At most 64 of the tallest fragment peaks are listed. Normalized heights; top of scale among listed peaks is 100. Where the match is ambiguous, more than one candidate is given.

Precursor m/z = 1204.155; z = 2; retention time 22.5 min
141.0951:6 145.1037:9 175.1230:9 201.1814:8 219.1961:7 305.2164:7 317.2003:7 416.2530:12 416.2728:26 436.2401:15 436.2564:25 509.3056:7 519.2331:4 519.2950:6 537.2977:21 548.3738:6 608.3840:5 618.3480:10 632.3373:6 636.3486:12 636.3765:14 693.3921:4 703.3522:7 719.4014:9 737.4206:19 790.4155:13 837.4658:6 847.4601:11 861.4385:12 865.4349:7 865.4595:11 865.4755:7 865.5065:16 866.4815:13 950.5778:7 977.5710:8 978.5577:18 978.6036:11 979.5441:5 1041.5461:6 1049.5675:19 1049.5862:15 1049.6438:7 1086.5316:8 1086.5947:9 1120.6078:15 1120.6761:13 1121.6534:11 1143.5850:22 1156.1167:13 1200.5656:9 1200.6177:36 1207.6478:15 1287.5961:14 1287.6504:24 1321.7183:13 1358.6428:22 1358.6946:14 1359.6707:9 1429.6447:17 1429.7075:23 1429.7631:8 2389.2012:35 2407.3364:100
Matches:
1. [+304.2054]-MTVTQLAASGGPGAASATDVAAR 0.99
Modified residues: an iTRAQ 8-plex tag on the N-terminus
Formula: C93[13C]7H171N30[15N]O35S
Share of listed intensity explained: 41%
Bond coverage: 14 of 22
Protein's organism: Arachis hypogaea
Precursor neutral mass: 2406.295 Da
Order not shown by the fragments: P12-A14, S16-A17, T18-R23
Peaks accounted for:
141.0951 6 unassigned
145.1037 9 unassigned
175.1230 9 unassigned
201.1814 8 unassigned
219.1961 7 unassigned
305.2164 7 whole tag
317.2003 7 unassigned
416.2530 12 unassigned
416.2728 26 unassigned
436.2401 15 unassigned
436.2564 25 b1
509.3056 7 a2
519.2331 4 unassigned
519.2950 6 b2-H2O
537.2977 21 b2
548.3738 6 unassigned
608.3840 5 a3
618.3480 10 b3-H2O
632.3373 6 y6
636.3486 12 unassigned
636.3765 14 b3
693.3921 4 unassigned
703.3522 7 unassigned
719.4014 9 b4-H2O
737.4206 19 b4
790.4155 13 y8
837.4658 6 unassigned
847.4601 11 b5-H2O
861.4385 12 y9
865.4349 7 unassigned
865.4595 11 unassigned
865.4755 7 b5
865.5065 16 unassigned
866.4815 13 unassigned
950.5778 7 unassigned
977.5710 8 unassigned
978.5577 18 b6
978.6036 11 unassigned
979.5441 5 unassigned
1041.5461 6 unassigned
1049.5675 19 unassigned
1049.5862 15 b7
1049.6438 7 unassigned
1086.5316 8 unassigned
1086.5947 9 unassigned
1120.6078 15 unassigned
1120.6761 13 unassigned
1121.6534 11 unassigned
1143.5850 22 y13
1156.1167 13 unassigned
1200.5656 9 unassigned
1200.6177 36 y14
1207.6478 15 b9
1287.5961 14 unassigned
1287.6504 24 y15
1321.7183 13 b11
1358.6428 22 y16
1358.6946 14 unassigned
1359.6707 9 unassigned
1429.6447 17 unassigned
1429.7075 23 y17
1429.7631 8 unassigned
2389.2012 35 unassigned
2407.3364 100 unassigned

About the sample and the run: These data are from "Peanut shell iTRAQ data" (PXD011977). Material from Arachis hypogaea was analysed. Recorded for this sample: run type: fraction series; material: shell; extract: high-pH reversed-phase peptide fraction; itraq channels: mixed treatment conditions. The proteins had been digested by trypsin. Instrument used: TripleTOF 5600.